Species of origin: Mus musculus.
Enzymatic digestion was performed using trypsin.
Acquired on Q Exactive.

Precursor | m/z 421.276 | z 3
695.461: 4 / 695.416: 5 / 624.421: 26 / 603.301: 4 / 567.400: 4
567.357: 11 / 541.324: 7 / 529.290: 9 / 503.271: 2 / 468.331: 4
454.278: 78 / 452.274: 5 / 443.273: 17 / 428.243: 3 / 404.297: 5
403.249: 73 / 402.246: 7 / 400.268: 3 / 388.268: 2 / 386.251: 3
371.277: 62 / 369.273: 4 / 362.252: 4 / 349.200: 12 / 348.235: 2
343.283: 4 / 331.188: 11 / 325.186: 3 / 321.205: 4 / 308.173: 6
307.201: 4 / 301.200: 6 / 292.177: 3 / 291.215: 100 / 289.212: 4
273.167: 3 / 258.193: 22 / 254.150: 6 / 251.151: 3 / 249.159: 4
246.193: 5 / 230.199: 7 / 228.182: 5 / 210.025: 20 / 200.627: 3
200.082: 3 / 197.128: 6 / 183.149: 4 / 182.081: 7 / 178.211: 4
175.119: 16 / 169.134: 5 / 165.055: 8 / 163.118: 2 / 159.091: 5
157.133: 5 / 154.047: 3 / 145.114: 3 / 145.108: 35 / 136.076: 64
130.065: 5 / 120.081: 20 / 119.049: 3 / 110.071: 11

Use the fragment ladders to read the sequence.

The precursor sits at m/z 421.276 with charge 3+, so the neutral mass is 1260.806 Da.

Starting from water plus a proton (19.018), the y series reads from the C-terminus:
y1 291.215: +272.197 = K(+144.10)
y2 454.278: +163.063 = Y
y3 567.357: +113.079 = L/I
y? 695.416: +128.059 = a gap that could be Q, or A + G
MH+ - last y ion: 566.40 = a stretch of undetermined residues

Reading from the N-terminal end, the b series starts at a proton (1.007):
b1 258.193: +257.186 = L/I with the terminal +144.10
b2 371.277: +113.084 = L/I
b3 468.331: +97.054 = P
b4 567.400: +99.069 = V
b5 624.421: +57.021 = G
b6 695.461: +71.040 = A
What remains between the final b ion and the whole peptide (MH+, less water)? 548.34 = a stretch of undetermined residues

Match: (itraq4)-LLPVGALYK(itraq4), calculated mass 1260.805 Da. Note that the steps do not separate L from I.

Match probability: 99%
Assignments: 136.076 imm. Y | 145.108 tag ion | 169.134 internal PV-CO | 197.128 internal PV | 230.199 a1+ | 254.150 internal PVG | 258.193 b1+ | 291.215 y1+ | 325.186 internal PVGA | 343.283 a2+ | 371.277 b2+ | 454.278 y2+ | 468.331 b3+ | 567.357 y3+ | 567.400 b4+ | 624.421 b5+ | 695.416 y5+ | 695.461 b6+